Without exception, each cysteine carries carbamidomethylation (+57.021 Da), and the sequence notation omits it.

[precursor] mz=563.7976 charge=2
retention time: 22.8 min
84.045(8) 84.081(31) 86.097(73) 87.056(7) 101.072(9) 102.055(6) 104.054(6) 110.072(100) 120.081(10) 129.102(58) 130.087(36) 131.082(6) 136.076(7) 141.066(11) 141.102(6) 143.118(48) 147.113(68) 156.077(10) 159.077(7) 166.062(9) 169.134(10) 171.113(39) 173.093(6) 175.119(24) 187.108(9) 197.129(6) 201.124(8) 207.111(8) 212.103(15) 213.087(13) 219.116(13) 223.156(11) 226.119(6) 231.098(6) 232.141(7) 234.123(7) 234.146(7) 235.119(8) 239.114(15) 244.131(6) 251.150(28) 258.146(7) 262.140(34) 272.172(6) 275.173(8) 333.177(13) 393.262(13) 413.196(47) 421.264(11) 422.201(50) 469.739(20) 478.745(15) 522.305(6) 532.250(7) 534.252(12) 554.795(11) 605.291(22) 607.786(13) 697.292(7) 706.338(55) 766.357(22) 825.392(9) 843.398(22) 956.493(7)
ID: GILHTASNADK
Probability: 99%
Alternative assignments: -
Modifications: none | Elemental formula: C47H79N15O17 | Calculated mass: 1125.5778 Da | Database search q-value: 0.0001 | Order not fixed by the main ion series: G1-I2, S7-N8
Explained peaks: 84.081 Imm-K-NH3 | 86.097 Imm-L/I | 87.056 Imm-N | 110.072 Imm-H | 129.102 y1-H2O | 130.087 y1-NH3 | 131.082 int. AS-CO | 141.066 int. AS-H2O | 143.118 a2 | 147.113 y1 | 159.077 int. AS | 171.113 b2 | 173.093 int. TA | 223.156 int. LH-CO | 239.114 int. HT | 244.131 y2-H2O | 251.150 int. LH | 262.140 y2 | 333.177 y3 | 413.196 y8-H2O++ | 422.201 y8++ | 469.739 y9-H2O++ | 478.745 y9++ | 522.305 b5 | 534.252 y5 | 554.795 parent-H2O++ | 605.291 y6 | 706.338 y7 | 825.392 y8-H2O | 843.398 y8

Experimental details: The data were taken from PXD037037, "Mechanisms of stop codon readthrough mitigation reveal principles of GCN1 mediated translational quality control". Organisms in this study: Caenorhabditis elegans and Homo sapiens. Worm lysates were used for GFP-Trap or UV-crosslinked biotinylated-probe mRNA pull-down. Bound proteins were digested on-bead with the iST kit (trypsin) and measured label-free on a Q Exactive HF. The protease used was trypsin. Instrument and fragmentation method: Q Exactive HF, HCD.